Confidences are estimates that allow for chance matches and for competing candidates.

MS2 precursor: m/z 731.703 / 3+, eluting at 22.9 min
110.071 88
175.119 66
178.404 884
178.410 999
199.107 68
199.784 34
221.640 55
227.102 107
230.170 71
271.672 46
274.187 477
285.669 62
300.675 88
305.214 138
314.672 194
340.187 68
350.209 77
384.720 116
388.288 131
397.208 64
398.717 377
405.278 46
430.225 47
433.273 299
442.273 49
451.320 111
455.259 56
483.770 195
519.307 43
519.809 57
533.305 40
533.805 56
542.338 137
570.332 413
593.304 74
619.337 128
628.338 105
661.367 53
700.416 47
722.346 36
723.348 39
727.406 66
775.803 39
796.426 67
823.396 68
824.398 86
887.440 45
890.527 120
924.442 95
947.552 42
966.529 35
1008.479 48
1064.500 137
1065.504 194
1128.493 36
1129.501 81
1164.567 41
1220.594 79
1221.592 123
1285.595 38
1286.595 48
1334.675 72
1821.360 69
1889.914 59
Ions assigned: 175.119 (y1+) | 274.187 (y2+) | 593.304 (y5+) | 722.346 (y6+) | 823.396 (y7+) | 924.442 (y8+) | 1128.493 (y10+) | 433.273 (b1+) | 570.332 (b2+) | 285.669 (b2++) | 796.426 (b4+) | 398.717 (b4++) | 455.259 (b5++) | 966.529 (b6+) | 483.770 (b6++) | 533.305 (b7++) | 1064.500 (y10-CH4SO+) | 1220.594 (y12-CH4SO+) | 405.278 (a1+) | 542.338 (a2+) | 340.187 (int. PEL) | 397.208 (int. PELG) | 110.071 (imm H) | 305.214 (whole tag)
First choice: [TMTpro]-QHPELGVGM[Oxidation]TTEGFDVR (prob. 99%)
Mods: a TMTpro tag on the N-terminus and oxidation on M9
Calculated monoisotopic mass: 2192.0857 Da
Intensity explained: 40%
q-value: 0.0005
Order not shown by the fragments: P3-E4, G8-M9, G13-D15

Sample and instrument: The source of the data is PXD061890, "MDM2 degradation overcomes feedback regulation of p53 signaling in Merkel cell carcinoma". The biological material was derived from Homo sapiens. The peptides come from proteins digested with trypsin. Note that the data were acquired on Orbitrap Fusion Lumos with HCD fragmentation.